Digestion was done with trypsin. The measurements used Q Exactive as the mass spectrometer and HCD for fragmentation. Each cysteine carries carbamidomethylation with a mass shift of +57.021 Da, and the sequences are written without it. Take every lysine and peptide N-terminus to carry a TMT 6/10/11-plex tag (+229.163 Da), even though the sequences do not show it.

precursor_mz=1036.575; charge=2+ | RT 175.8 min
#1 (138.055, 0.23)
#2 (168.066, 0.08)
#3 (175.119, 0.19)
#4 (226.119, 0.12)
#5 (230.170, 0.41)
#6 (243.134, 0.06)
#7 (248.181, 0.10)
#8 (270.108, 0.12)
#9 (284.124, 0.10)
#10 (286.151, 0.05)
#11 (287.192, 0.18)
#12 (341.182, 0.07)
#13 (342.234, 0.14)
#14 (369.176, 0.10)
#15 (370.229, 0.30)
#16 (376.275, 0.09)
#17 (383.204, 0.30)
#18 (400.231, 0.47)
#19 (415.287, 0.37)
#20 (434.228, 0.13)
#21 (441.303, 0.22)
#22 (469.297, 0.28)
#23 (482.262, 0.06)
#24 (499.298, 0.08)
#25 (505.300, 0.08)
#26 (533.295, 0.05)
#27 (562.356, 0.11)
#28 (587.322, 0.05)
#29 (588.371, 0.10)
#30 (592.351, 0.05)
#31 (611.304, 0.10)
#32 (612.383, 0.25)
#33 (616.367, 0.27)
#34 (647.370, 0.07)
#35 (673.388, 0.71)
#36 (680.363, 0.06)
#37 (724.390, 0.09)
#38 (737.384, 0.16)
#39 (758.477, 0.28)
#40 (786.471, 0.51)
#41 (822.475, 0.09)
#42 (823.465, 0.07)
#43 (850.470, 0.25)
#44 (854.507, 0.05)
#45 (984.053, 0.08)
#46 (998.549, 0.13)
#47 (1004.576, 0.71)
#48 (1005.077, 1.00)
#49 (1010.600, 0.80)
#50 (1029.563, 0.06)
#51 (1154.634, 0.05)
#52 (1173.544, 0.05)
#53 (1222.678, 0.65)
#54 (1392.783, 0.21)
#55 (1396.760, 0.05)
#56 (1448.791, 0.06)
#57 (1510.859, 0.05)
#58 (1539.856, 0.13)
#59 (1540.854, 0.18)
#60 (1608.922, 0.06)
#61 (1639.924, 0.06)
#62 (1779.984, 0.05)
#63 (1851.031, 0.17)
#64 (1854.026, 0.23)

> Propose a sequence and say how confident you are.
GM(ox)VFGIPDGVLELVPQR (confidence 0.99)

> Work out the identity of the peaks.
175.119  y1
230.170  tag ion
270.108  internal-PDG
286.151  y2-NH3
287.192  b1
369.176  internal-PDGV
370.229  b2-CH4SO
383.204  y3-NH3
400.231  y3
434.228  b2
469.297  b3-CH4SO
482.262  internal-PDGVL
499.298  y4
505.300  a3
533.295  b3
611.304  internal-PDGVLE
612.383  y5
616.367  b4-CH4SO
673.388  b5-CH4SO
680.363  b4
737.384  b5
786.471  b6-CH4SO
822.475  a6
850.470  b6
854.507  y7
998.549  b8-CH4SO
1004.576  precursor-CH4SO^2
1005.077  precursor-CH4SO^2+i
1010.600  y9
1154.634  b10-CH4SO
1222.678  y11
1392.783  y13
1396.760  b12-CH4SO
1539.856  y14
1540.854  y14+i
1608.922  b14-CH4SO

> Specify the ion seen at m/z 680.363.
m/z 680.363 is assigned as b4, that is, the first 4 residues (GMVF), charge 1+.

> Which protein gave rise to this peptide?
Basement membrane-specific heparan sulfate proteoglycan core protein (HSPG2, P98160), residues 486 to 502.

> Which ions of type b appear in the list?
b1, b2, b3, b4, b5 and b6.

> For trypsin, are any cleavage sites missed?
None present.